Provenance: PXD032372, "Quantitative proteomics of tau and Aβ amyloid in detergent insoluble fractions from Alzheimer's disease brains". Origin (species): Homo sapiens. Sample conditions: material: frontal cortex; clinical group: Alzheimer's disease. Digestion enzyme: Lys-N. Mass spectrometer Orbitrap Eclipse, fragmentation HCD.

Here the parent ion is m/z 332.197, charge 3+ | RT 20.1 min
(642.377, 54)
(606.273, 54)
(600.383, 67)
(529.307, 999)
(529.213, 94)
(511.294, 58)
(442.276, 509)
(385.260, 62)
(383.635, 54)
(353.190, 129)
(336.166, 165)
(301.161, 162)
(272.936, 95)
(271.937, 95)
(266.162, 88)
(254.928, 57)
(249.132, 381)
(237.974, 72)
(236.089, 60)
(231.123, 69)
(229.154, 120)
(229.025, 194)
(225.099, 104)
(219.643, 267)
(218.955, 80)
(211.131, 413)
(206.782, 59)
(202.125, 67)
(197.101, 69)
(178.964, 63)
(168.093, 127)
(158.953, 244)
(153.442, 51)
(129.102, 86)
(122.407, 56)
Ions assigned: 229.15 (y_2 +PL), 385.26 (y_3 +R), 442.28 (y_4 +G), 529.31 (y_5 +S), 266.16 (b_2 +KH), 353.19 (b_3 +S), 511.29 (y_5-18), 249.13 (b_2-17), 336.17 (b_3-17), 168.09 (b_3-18^2), 197.10 (internal-HS-28), 225.10 (internal-HS), 301.16 (internal-SGR)
Matches:
* KHSLSGRPL | 99%
Molecular formula: C43H75N15O12 | Calculated mass: 993.5720 Da | Matched intensity: 56% | Backbone bonds with an ion: 6 of 8 | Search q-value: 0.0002 | From protein: Heterogeneous nuclear ribonucleoprotein M (HNRNPM, P52272) | Species: Homo sapiens | Measured neutral mass: 993.569 Da | Stretches of unproven order: K1-H2, P8-L9